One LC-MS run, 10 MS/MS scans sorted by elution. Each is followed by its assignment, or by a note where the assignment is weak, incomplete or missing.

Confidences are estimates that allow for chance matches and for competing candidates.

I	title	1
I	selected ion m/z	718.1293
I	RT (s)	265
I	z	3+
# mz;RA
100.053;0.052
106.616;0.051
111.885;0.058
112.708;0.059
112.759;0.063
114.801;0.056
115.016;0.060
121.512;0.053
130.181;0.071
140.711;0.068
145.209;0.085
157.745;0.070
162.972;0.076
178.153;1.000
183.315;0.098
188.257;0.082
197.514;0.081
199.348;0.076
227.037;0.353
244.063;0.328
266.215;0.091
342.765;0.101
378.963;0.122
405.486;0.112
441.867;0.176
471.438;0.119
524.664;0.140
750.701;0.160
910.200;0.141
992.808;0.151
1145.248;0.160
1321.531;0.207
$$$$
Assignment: no peptide assigned

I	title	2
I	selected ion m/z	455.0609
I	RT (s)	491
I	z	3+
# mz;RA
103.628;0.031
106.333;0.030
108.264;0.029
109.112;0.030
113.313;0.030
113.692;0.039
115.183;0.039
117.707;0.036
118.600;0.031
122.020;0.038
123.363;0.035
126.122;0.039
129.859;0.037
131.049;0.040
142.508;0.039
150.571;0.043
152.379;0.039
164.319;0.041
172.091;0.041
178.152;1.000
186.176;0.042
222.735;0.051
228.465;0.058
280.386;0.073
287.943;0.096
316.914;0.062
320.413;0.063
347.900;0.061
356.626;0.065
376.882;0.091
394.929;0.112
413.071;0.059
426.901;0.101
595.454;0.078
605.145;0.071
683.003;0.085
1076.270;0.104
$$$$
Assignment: no reliable match

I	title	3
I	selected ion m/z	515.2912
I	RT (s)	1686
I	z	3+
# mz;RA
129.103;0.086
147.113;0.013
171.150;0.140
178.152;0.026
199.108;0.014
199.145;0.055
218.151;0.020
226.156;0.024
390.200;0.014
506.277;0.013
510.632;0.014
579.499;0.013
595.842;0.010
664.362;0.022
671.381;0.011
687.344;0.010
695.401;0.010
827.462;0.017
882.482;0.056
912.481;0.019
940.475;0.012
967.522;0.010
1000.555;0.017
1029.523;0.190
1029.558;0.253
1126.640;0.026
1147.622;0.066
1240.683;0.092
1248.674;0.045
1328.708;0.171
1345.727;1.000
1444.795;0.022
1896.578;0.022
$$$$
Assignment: VVPTFGKKKGPNANS (90%)
Modifications: none
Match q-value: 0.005
Protein match: Ubiquitin-like FUBI-ribosomal protein eS30 fusion protein (FAU, P62861)
Fragment ions:
1345.727 → y13
1328.708 → y13-NH3
171.150 → a2
1147.622 → y11
199.145 → b2
1248.674 → y12
1444.795 → y14
664.362 → y13-H2O^2
1000.555 → y10
199.108 → int(PT)
687.344 → y7

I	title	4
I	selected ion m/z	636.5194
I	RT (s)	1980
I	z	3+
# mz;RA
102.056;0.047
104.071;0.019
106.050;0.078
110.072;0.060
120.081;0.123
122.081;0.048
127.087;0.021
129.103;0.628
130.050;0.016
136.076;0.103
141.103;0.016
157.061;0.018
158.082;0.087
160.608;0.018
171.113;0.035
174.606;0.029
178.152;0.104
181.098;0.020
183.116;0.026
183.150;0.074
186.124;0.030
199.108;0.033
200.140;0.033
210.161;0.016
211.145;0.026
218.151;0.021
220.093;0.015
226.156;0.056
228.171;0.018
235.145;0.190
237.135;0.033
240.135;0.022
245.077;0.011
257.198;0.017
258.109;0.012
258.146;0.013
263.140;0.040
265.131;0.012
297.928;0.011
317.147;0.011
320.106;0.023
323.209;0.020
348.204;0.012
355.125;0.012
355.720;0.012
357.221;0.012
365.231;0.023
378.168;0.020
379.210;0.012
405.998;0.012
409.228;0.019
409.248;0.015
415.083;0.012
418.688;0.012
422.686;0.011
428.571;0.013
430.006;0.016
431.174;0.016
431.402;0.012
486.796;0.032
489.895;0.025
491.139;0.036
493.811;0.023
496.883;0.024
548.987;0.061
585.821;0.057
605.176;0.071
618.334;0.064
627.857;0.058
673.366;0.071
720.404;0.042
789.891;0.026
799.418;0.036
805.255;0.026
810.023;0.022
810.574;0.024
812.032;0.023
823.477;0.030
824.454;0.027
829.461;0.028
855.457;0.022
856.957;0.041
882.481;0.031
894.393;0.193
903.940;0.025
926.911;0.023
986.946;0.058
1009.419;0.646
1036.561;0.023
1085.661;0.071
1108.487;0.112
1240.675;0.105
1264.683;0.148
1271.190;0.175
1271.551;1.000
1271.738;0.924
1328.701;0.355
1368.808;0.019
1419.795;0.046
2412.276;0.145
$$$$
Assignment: no peptide assigned

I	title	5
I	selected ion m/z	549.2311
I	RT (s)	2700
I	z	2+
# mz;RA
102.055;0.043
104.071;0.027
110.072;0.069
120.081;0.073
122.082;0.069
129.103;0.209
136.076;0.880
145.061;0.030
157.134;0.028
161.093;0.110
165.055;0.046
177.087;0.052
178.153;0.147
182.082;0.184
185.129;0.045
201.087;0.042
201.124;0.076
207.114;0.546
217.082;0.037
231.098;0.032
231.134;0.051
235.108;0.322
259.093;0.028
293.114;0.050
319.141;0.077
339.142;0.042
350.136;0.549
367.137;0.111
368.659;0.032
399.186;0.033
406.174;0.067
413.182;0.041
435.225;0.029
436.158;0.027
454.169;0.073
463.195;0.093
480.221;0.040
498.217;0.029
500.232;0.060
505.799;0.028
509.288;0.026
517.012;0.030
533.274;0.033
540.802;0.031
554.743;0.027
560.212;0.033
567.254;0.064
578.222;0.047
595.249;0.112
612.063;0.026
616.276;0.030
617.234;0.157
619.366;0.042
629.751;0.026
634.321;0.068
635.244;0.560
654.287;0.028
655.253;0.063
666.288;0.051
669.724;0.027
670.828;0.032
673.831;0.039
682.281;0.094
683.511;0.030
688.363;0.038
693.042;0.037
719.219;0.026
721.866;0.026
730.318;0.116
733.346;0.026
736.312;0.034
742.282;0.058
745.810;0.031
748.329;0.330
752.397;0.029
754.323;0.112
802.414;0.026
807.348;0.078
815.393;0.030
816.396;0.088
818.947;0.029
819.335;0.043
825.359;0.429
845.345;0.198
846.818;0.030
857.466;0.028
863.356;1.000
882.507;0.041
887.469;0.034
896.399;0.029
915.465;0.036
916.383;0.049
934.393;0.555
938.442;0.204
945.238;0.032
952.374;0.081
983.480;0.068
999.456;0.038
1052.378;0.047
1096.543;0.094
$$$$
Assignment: no confident match

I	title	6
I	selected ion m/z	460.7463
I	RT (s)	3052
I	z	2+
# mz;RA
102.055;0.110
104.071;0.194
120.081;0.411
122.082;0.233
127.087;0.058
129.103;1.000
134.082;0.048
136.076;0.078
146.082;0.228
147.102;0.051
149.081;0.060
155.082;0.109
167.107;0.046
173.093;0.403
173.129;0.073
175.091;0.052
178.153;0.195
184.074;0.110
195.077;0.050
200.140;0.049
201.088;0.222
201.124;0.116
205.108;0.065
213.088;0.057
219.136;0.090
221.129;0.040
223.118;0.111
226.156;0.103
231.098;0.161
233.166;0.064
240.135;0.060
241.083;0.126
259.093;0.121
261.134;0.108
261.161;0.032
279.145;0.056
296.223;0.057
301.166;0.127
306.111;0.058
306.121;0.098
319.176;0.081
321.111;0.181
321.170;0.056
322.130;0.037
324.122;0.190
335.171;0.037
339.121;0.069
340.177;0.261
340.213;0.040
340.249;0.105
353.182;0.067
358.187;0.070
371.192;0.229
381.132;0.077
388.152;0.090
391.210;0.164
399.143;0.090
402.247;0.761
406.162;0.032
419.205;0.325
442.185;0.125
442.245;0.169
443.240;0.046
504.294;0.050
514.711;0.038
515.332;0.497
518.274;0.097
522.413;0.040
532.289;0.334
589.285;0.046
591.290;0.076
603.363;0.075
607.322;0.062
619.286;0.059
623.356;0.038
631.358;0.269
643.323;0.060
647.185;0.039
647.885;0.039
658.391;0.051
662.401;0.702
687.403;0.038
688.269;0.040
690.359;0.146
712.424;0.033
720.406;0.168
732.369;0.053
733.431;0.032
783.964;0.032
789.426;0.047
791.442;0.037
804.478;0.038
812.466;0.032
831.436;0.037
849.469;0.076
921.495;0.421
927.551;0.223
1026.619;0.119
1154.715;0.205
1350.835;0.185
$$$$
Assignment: EEFLGRVA (98%)
Modifications: none
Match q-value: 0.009
Protein match: RING finger protein 141 (RNF141, Q8WVD5)
Fragment ions:
402.247 → y4
662.401 → y6
515.332 → y5
120.081 → imm F
231.098 → a2
241.083 → b2-H2O
259.093 → b2
102.055 → a1
388.152 → b3-H2O
732.369 → b6
831.436 → b7
791.442 → y7
406.162 → b3

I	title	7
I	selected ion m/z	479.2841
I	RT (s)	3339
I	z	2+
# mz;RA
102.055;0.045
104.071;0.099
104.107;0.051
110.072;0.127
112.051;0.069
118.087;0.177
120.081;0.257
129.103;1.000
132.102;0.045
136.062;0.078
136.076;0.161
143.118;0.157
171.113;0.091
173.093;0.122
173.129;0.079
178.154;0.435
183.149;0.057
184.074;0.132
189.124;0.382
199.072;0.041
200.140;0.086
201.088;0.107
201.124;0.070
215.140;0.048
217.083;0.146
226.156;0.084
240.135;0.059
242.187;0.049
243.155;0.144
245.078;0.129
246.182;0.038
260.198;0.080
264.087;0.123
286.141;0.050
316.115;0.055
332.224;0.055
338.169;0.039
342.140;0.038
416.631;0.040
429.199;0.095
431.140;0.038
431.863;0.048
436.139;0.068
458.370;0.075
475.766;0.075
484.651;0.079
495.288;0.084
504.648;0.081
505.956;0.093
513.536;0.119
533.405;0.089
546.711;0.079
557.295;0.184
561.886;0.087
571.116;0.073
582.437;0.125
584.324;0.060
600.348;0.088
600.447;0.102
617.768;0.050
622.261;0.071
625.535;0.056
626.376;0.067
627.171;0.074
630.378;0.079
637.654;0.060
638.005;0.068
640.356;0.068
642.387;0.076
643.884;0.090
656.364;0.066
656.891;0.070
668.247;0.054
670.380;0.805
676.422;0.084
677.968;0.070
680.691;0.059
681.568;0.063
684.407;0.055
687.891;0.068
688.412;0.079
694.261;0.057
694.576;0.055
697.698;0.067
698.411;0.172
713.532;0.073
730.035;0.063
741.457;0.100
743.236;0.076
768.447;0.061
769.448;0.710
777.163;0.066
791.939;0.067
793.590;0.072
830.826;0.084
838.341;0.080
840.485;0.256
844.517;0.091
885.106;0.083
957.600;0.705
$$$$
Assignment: TLQDVLVAV (85%)
Modifications: none
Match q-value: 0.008
Protein match: Dual oxidase 1 (DUOX1, Q9NRD9)
Fragment ions:
670.380 → b6
769.448 → b7
189.124 → y2
840.485 → b8
557.295 → b5
118.087 → y1
741.457 → a7
171.113 → y2-H2O
642.387 → a6
215.140 → b2

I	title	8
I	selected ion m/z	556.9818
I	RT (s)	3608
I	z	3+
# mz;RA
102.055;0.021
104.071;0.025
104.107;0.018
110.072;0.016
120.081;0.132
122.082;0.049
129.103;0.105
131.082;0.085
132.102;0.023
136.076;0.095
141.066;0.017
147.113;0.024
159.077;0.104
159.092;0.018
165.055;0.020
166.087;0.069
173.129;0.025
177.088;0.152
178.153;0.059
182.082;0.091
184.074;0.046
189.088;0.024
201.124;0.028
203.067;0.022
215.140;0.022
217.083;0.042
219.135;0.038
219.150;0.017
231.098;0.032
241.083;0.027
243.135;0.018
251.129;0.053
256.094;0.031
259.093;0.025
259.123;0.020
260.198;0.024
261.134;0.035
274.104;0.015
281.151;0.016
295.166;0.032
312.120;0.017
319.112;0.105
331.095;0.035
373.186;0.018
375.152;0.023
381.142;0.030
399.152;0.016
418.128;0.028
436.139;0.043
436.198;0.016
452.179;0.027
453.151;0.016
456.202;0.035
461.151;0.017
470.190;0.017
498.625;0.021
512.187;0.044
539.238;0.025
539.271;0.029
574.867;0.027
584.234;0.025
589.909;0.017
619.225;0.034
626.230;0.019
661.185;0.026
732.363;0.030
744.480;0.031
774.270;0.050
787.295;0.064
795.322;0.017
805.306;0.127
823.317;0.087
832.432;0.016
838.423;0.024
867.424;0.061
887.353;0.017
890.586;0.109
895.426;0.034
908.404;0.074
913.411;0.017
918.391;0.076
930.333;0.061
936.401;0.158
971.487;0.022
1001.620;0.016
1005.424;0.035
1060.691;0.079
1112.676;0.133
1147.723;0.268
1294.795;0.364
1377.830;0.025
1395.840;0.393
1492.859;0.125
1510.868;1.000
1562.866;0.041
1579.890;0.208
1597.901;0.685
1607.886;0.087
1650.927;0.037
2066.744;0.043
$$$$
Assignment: ASDTFSGIGKKFGLLK (95%)
Modifications: none
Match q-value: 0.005
Protein match: Adipogenesis regulatory factor (ADIRF, Q15847)
Fragment ions:
1510.868 → y14
1597.901 → y15
1395.840 → y13
1294.795 → y12
1147.723 → y11
1579.890 → y15-H2O
120.081 → imm F
1492.859 → y14-H2O
890.586 → y8
129.103 → y1-H2O
159.077 → b2
131.082 → a2
1060.691 → y10
217.083 → int(DT)
256.094 → b3-H2O
1377.830 → y13-H2O
260.198 → y2
189.088 → int(DT-CO)
147.113 → y1
375.152 → b4
203.067 → int(SD)
141.066 → b2-H2O
274.104 → b3

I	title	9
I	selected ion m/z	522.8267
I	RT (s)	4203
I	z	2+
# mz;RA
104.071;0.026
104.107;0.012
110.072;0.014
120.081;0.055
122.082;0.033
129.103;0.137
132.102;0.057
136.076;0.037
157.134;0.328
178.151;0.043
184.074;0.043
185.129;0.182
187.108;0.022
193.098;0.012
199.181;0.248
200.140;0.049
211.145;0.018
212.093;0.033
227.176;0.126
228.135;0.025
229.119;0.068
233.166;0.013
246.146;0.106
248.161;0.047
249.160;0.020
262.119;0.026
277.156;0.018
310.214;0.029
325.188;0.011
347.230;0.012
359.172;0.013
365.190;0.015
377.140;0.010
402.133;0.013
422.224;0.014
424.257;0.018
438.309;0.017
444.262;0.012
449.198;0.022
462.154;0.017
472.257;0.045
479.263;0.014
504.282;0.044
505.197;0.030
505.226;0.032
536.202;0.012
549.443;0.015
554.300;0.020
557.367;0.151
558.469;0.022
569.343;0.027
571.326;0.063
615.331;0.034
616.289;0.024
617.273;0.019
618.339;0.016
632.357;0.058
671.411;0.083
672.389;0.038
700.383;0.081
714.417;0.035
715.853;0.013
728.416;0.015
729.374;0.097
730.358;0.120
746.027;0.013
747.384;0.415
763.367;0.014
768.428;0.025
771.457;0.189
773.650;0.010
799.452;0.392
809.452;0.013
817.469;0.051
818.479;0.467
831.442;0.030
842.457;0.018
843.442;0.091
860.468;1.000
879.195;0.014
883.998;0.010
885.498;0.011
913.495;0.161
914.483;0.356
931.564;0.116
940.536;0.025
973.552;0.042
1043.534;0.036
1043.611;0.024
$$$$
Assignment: LLFNPLVKT (95%)
Modifications: none
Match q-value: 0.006
Protein match: Kit ligand (KITLG, P21583)
Fragment ions:
818.479 → y7
199.181 → a2
557.367 → y5
227.176 → b2
931.564 → y8
671.411 → y6
120.081 → imm F
248.161 → y2
347.230 → y3
Another precursor seems to contribute: ALIDRMVNL (2+), giving y1 132.102, b2 185.129, y2 246.146, b5 569.343, y5 632.357, b6 700.383, y6 747.384, b7 799.452, y7 860.468, b8 913.495, y8 973.552

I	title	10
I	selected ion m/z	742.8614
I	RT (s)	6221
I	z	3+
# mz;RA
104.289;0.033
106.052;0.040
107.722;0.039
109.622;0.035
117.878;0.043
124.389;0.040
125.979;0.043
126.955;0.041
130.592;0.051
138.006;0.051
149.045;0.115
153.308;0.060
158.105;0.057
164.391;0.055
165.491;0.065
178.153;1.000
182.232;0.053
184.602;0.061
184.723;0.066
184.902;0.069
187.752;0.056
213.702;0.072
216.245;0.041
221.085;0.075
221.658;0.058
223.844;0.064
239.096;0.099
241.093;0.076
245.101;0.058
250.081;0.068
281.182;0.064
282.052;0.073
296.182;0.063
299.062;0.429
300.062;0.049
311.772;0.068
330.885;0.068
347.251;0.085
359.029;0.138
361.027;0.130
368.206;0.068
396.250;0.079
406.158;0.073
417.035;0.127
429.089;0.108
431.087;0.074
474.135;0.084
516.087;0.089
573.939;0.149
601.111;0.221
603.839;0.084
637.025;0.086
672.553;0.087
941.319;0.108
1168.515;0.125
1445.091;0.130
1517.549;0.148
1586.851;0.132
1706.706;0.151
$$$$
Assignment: not identified

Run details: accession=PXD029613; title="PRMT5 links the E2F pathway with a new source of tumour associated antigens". The biological material was derived from Homo sapiens. HLA class I complexes immunoprecipitated with W6/32 antibody, eluted with acetic acid, peptides separated on ProSwift RP-1S into two pooled fractions (even/odd), label-free, Orbitrap Fusion Lumos. Sample details: strain: HCT116; material: colon cancer cells. The workflow contained no protease digestion step. Mass spectrometer: Orbitrap Fusion Lumos.